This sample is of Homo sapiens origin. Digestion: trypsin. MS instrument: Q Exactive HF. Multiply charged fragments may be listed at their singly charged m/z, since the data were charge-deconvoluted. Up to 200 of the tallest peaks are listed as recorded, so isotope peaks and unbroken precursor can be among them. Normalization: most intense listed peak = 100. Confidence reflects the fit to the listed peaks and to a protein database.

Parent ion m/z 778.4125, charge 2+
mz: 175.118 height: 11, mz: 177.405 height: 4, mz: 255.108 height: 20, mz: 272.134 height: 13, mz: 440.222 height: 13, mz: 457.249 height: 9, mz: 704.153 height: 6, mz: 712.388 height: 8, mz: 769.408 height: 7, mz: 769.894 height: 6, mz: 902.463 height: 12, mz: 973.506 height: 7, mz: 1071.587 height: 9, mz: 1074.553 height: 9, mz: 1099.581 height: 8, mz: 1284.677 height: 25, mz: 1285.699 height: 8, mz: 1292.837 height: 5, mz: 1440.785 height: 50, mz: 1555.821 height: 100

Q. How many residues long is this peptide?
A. 15 residues long.

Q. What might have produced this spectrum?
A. DRPLTASSSLAPGQR [very strong, 99%]

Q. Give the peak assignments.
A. 175.12 is y1; 255.11 is b2-NH3; 272.13 is b2; 440.22 is y4-NH3; 457.25 is y4; 712.39 is y14-NH3++; 769.41 is precursor-H2O++; 769.89 is precursor-NH3++; 902.46 is y9; 973.51 is y10; 1074.55 is y11; 1284.68 is y13; 1440.79 is y14

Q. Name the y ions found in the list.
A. y1, y4, y9, y10, y11, y13 and y14.

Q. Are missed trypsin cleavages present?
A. Missed sites: 0.

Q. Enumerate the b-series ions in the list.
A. b2.

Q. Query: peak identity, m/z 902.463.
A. Peak m/z 902.463 -> y9: the last 9 residues (SSSLAPGQR), charge 1+.